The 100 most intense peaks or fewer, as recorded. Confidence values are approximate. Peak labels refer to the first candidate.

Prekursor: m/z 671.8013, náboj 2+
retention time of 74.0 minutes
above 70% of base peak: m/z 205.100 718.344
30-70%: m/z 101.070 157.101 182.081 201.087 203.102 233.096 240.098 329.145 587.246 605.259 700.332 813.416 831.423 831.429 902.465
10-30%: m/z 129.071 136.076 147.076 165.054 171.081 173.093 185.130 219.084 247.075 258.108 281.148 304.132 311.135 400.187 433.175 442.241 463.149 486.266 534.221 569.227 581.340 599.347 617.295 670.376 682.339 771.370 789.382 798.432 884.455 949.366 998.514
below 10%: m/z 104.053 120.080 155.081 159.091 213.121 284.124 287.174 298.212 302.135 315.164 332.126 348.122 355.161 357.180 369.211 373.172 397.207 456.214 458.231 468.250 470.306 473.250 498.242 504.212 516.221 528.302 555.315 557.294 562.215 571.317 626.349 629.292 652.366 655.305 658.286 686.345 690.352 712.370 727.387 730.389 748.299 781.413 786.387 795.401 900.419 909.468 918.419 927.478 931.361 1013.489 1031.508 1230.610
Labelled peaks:
182.08,y1 +Y
281.15,y2 +V
247.08,b2 +DM
348.12,b3 +T
463.15,b4 +D
562.22,b5 +V
748.30,b6 +W
949.37,b9 +SGG
931.36,b9-H2O
219.08,a2
534.22,a5
104.05,imm. M
136.08,imm. Y
159.09,imm. W
Peptide call: DMTDVWSGGIVY
Assignment confidence: 90%
Mods: none
Formula: C60H87N13O20S
Calculated monoisotopic mass: 1341.5911 Da
Mass error: -2.3 ppm
Bond coverage: 8 of 11
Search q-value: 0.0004
Observed mass: 1341.588 Da
Termini: one end was not made by the enzyme
Residues the ladder does not order: D1-M2, S7-G9

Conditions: Proteins were cut into peptides with trypsin.